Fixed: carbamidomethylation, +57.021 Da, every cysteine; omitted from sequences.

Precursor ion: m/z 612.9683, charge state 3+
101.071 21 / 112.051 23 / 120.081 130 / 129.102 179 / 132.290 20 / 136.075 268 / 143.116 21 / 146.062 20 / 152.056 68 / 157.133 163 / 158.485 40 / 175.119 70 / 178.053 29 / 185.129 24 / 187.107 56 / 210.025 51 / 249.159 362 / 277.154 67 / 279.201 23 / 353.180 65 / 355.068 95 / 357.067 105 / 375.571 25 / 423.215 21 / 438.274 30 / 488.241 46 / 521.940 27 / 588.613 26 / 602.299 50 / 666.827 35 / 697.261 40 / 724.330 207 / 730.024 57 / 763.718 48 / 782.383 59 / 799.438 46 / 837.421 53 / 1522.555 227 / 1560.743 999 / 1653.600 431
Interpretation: YIIDELDQICQRDR, almost certain
Modifications: only the fixed ones | Mass error: -0.3 ppm | Matched intensity: 50% | Backbone bonds with an ion: 7 of 13 | Protein: UPF0325 protein YaeH (yaeH, P62769) | Residues: 78-91 | Neutral mass: 1835.883 Da | Order taken from the database: L6-D7, Q8-D13
Marked peaks:
mz,ion
175.119,y1
488.241,y7 2+
602.299,y9 2+
666.827,y10 2+
724.330,y11 2+
1560.743,y12
837.421,y13 2+
277.154,b2
249.159,a2
101.071,imm. Q
136.075,imm. Y

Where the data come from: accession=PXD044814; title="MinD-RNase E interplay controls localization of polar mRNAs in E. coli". The sample was sourced from Escherichia coli. Recorded for this sample: strain: chi1488 (minicell-producing); material: minicells (cell poles); extract: anti-GFP pull-down of MS2-GFP-bound RNA, on-bead tryptic digest. Enzymatic digestion was performed using trypsin. Measured on Q Exactive Plus. Fragment m/z values are singly charged equivalents where a charge could be assigned, and as recorded otherwise.